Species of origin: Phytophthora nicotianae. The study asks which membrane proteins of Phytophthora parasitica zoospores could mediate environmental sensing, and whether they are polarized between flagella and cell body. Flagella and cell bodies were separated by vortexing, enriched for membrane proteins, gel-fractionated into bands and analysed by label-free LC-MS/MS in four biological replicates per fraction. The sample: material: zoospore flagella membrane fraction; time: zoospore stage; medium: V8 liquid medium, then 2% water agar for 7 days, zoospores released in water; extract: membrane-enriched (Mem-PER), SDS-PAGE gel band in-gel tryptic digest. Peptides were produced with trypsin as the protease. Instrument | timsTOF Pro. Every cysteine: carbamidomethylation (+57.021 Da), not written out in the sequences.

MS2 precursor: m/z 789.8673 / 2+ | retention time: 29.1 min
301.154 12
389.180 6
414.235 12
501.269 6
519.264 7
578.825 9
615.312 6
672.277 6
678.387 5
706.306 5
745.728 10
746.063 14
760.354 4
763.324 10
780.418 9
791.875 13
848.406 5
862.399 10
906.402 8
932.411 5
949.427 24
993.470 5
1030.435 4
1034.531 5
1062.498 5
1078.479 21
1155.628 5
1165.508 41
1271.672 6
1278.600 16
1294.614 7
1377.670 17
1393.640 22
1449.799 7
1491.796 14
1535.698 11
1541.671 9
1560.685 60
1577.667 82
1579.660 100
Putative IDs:
1. SNVLSESVDEWDAK 99%
Modifications: none
Calculated monoisotopic mass: 1577.7209 Da
Explained intensity: 29%
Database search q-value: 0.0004
Order not fixed by the main ion series: S1-N2, D9-E10, W11-K14
Annotated peaks: 1165.508: y10+, 949.427: y8+, 1078.479: y9+, 1377.670: y12+, 1278.600: y11+, 301.154: b3+, 414.235: b4+, 862.399: y7+, 763.324: y6+, 519.264: y4+, 501.269: b5+, 932.411: y8-NH3+